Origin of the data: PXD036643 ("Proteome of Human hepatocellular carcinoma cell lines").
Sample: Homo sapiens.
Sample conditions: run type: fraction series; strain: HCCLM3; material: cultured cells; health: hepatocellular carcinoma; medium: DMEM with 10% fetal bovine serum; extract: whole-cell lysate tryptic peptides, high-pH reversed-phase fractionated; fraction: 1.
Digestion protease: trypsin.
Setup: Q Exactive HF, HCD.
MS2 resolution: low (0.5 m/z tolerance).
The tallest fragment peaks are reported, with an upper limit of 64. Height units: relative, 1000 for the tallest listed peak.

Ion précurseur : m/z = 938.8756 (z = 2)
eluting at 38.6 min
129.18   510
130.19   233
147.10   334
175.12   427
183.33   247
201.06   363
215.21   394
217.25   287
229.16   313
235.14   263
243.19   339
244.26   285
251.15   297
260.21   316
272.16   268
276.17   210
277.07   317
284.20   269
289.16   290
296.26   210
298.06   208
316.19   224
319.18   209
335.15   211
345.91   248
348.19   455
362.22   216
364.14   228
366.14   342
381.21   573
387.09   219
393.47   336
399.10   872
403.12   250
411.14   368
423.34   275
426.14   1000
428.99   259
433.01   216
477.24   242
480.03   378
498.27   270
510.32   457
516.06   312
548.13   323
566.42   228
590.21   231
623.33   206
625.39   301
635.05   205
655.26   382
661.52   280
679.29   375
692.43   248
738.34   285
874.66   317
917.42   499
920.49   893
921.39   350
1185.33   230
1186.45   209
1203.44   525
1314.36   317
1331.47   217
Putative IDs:
1. (pyro)-QATDFQGNDFDNDHNR (confidence 0.99)
Modified residues: cyclisation to pyroglutamate on the N-terminus; Formula: C77H105N25O31; Theoretical neutral mass: 1875.7408 Da; Bonds covered: 9 of 15; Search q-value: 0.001; Protein match: Protein SSX1 (SSX1, Q16384); Residues: 75-90; Organism: Homo sapiens; Neutral mass: 1875.737 Da
Peak assignments: [(175.12, "y1"), (272.16, "y2-17"), (284.20, "b3"), (289.16, "y2"), (399.10, "b4"), (426.14, "y3"), (655.26, "y5"), (917.42, "y7"), (1203.44, "y10"), (1331.47, "y11")]